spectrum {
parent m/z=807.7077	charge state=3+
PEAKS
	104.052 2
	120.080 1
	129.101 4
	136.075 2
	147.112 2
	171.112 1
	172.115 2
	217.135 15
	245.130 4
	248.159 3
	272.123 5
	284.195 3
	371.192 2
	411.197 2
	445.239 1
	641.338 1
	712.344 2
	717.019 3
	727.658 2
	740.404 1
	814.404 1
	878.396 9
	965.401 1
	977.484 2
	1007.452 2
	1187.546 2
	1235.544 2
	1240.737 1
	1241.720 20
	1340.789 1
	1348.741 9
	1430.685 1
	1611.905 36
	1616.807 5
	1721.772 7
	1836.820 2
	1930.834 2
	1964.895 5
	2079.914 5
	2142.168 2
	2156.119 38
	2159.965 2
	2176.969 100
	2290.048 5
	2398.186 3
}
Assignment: no confident match
Measured neutral mass: 2420.101 Da

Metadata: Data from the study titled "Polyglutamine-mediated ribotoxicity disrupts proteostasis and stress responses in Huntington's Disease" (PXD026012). Species listed for the study: Homo sapiens and Mus musculus. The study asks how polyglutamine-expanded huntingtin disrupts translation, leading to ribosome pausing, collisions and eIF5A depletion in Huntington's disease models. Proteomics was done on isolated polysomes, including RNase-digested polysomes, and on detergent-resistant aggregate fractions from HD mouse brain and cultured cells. Polysome or detergent-resistant aggregate proteins precipitated with methanol-chloroform, reduced, alkylated and trypsin digested in urea. Peptides were separated by nanoLC on a C18 EASY-Spray column and analysed by data-dependent MS/MS on a Q Exactive Plus or Orbitrap Elite. Sample details: method: HCD, Orbitrap MS/MS peak list (MaxQuant). Proteins were cut into peptides with trypsin. Multiply charged fragments may be listed at their singly charged m/z, since the data were charge-deconvoluted.